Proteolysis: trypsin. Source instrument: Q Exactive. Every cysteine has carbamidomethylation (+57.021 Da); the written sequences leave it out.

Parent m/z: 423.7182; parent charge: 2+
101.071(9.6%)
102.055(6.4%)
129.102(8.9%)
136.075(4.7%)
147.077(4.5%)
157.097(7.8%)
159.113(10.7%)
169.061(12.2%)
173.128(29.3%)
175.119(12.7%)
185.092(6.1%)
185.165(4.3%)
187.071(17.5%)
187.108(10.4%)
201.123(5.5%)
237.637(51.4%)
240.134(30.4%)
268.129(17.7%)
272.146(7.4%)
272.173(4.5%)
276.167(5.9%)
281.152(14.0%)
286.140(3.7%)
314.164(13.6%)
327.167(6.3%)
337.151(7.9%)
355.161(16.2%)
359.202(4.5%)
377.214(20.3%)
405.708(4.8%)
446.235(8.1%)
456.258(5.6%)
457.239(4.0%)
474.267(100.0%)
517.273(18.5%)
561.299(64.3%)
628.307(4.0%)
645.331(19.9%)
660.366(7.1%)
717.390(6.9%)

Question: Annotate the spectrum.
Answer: 175.119 y1 | 276.167 y2 | 377.214 y3 | 474.267 y4 | 237.637 y4++ | 561.299 y5 | 281.152 y5++ | 660.366 y6 | 717.390 y7 | 359.202 y7++ | 187.071 b2 | 286.140 b3 | 456.258 y4-H2O | 457.239 y4-NH3 | 272.146 y5-H2O++ | 169.061 b2-H2O | 268.129 b3-H2O | 355.161 b4-H2O | 102.055 a1 | 129.102 internal-GV-CO | 157.097 internal-GV | 159.113 internal-VS-CO | 185.092 internal-SP | 187.108 internal-VS

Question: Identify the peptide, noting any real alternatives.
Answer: EGVSPTTR [0.99]

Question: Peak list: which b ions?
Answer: b2 and b3.

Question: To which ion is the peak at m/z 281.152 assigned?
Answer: m/z 281.152 is y5++: the last 5 residues (SPTTR), charge 2+.

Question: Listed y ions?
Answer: y1, y2, y3, y4, y5, y6 and y7.